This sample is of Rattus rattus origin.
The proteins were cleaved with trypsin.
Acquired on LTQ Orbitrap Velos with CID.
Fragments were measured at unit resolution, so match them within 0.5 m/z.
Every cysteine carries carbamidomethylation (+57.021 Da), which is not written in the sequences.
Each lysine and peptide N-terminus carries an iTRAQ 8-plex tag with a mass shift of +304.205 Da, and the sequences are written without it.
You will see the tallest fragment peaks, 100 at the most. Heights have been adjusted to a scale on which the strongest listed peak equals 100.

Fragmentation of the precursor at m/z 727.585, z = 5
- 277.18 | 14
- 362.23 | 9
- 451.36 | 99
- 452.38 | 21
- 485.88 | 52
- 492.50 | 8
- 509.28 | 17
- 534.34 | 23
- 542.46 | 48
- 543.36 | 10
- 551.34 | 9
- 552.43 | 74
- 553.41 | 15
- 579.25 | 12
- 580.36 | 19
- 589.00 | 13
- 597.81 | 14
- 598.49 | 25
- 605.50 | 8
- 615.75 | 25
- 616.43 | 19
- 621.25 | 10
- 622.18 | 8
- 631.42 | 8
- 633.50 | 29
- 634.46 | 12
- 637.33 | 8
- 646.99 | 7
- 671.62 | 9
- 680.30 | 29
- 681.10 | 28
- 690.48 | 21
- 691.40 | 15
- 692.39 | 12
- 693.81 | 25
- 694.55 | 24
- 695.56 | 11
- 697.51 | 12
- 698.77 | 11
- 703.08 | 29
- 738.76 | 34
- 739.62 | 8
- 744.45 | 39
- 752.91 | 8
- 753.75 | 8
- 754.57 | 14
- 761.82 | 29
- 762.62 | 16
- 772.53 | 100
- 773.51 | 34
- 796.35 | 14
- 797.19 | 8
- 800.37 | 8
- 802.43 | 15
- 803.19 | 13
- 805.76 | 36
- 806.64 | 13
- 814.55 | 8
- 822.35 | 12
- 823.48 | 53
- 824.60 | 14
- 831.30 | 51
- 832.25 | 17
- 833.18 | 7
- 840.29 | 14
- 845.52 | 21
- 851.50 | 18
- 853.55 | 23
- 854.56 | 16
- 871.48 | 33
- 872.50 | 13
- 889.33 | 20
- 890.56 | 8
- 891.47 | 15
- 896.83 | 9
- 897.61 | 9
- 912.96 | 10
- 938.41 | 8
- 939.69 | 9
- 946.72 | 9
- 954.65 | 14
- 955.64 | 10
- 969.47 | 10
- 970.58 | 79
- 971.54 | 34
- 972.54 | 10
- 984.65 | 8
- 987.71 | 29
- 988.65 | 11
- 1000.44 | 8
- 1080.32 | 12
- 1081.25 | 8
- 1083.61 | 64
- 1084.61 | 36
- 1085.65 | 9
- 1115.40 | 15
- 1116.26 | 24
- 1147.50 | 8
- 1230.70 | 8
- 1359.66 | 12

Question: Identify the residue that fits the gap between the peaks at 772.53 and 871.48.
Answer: They sit 98.95 apart, and that matches valine (V) (residue mass 99.07).

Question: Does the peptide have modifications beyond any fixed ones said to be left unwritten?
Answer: Nope.

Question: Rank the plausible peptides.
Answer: GFADQFLFEYSSNYGQAPLPLLVGYTK
Est. probability: 0.99
Competing matches: n/a

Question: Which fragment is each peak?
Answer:
362.23 → b1
451.36 → y1
452.38 → y1 isotope
485.88 → b6^2+
509.28 → b2
542.46 → b7^2+
552.43 → y2
553.41 → y2 isotope
580.36 → b3
697.51 → y3-H2O
738.76 → y11^2+
772.53 → y4
773.51 → y4 isotope
823.48 → b5
824.60 → b5 isotope
831.30 → y13^2+
853.55 → y5-H2O
871.48 → y5
872.50 → y5 isotope
970.58 → b6
971.54 → b6 isotope
984.65 → y6
987.71 → b14^2+
1080.32 → b16^2+
1083.61 → b7
1084.61 → b7 isotope
1230.70 → b8
1359.66 → b9